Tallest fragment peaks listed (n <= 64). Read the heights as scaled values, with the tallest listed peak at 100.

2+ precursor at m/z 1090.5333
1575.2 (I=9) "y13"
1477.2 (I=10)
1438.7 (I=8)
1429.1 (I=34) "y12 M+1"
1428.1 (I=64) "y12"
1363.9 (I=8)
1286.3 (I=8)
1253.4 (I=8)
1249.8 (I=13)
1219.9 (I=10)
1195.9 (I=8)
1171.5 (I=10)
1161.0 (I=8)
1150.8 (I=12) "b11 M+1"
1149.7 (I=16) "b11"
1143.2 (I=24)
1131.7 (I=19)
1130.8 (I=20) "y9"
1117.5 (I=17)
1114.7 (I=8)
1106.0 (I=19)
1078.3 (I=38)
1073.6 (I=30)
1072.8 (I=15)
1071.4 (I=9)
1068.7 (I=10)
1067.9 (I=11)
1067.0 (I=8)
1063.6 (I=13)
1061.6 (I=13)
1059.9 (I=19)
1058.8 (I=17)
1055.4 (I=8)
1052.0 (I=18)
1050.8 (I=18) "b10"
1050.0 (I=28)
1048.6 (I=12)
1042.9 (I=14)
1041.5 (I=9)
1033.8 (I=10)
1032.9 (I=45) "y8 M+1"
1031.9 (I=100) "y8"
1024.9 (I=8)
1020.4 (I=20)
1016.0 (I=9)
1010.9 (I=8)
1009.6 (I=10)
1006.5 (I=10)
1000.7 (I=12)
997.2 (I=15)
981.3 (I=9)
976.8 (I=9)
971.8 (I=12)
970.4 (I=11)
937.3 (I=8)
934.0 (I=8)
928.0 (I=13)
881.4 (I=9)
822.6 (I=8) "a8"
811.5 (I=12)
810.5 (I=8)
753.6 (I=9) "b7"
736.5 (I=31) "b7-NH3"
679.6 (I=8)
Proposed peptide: GM(+15.99)GDDNFPSLVPW(+31.99)LLETLK (very weak)
Precursor neutral mass: 2179.052 Da

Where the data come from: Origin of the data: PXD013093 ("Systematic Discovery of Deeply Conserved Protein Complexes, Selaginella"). Species: Selaginella moellendorffii. The sample: run type: fraction series; material: green tissue; extract: native protein extract, size exclusion chromatography; fraction: SEC fraction 06. Protease used: trypsin. Data acquired on Orbitrap Fusion Lumos. Fragment masses are of low resolution, good to about 0.5 m/z.